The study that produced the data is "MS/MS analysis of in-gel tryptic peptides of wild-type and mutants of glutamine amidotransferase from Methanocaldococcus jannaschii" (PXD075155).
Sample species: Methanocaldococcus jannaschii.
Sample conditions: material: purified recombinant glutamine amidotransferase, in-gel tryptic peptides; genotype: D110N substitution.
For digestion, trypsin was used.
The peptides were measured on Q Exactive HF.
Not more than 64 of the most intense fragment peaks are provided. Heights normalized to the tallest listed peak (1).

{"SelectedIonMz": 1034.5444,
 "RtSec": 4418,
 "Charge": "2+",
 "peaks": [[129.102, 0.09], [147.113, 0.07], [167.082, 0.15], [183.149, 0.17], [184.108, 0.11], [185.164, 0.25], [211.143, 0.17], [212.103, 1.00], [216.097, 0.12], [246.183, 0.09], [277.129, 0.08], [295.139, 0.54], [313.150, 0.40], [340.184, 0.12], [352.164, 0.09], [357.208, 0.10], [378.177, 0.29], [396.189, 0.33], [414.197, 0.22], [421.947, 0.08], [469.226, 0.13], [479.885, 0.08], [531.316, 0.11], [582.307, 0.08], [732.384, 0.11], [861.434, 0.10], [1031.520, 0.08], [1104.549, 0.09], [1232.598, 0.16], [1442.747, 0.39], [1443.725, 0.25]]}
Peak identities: 147.113 = y1 +K, 246.183 = y2 +V, 531.316 = y4 +K[+27.9949]E, 732.384 = y6 +SN, 861.434 = y7 +E, 1232.598 = y10 +EEI, 1442.747 = y12 +PL, 129.102 = y1-H2O, 357.208 = y3-H2O, 185.164 = a2, 295.139 = internal-PNT-H2O, 313.150 = internal-PNT, 414.197 = internal-PNTT
First choice: IVPNTTPLEEIESNK[+27.9949]EVK
Match confidence: 35%
Alternative assignments: none